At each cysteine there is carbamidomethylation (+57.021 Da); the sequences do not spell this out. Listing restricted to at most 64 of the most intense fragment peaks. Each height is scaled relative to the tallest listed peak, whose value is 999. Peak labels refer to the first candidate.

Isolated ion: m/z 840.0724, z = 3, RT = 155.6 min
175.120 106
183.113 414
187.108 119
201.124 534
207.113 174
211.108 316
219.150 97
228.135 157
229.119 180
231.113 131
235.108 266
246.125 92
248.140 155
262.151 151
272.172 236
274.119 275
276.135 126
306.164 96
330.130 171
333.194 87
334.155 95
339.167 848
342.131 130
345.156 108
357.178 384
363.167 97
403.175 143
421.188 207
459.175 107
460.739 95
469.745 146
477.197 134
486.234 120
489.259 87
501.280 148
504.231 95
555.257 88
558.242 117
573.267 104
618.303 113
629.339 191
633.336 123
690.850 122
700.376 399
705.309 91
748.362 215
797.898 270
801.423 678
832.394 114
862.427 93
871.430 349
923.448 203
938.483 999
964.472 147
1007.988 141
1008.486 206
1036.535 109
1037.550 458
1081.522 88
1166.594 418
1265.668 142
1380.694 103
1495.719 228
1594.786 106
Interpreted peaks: 175.120 [y1] | 201.124 [a2] | 207.113 [int. FS-CO] | 211.108 [b2-H2O] | 228.135 [int. VQ] | 229.119 [b2] | 235.108 [int. FS] | 246.125 [int. SW-CO] | 248.140 [int. QF-CO] | 272.172 [y2] | 274.119 [int. SW] | 276.135 [int. QF] | 306.164 [y5-H2O^2] | 330.130 [int. VDD] | 334.155 [int. WF] | 339.167 [b3-H2O] | 345.156 [int. QFS-H2O] | 357.178 [b3] | 363.167 [int. QFS] | 403.175 [int. FSW-H2O] | 421.188 [int. FSW] | 459.175 [int. DDVE] | 460.739 [y8-H2O^2] | 469.745 [y8^2] | 477.197 [int. FVDD] | 486.234 [b4-H2O] | 501.280 [y4] | 573.267 [b5-H2O] | 629.339 [y5] | 633.336 [y11^2] | 690.850 [y12^2] | 700.376 [y6] | 748.362 [y13^2] | 797.898 [y14^2] | 801.423 [y7] | 862.427 [y15-H2O^2] | 871.430 [y15^2] | 938.483 [y8] | 964.472 [y16^2] | 1007.988 [y17^2] | 1008.486 [y17^2 M+1] | 1037.550 [y9] | 1081.522 [y18^2] | 1166.594 [y10] | 1265.668 [y11] | 1380.694 [y12] | 1495.719 [y13] | 1594.786 [y14]
ID: EVQFSWFVDDVEVHTAQTQPR, very high
Modifications: none
Calculated mass: 2517.1925 Da
Precursor mass error: +1.2 ppm
Explained intensity: 84%
Bonds covered: 18 of 20
Cleavage: one end was not made by the enzyme
Order not shown by the fragments: E1-V2, T18-Q19

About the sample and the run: Protease: trypsin. Note that the data were acquired on Q Exactive HF with HCD fragmentation.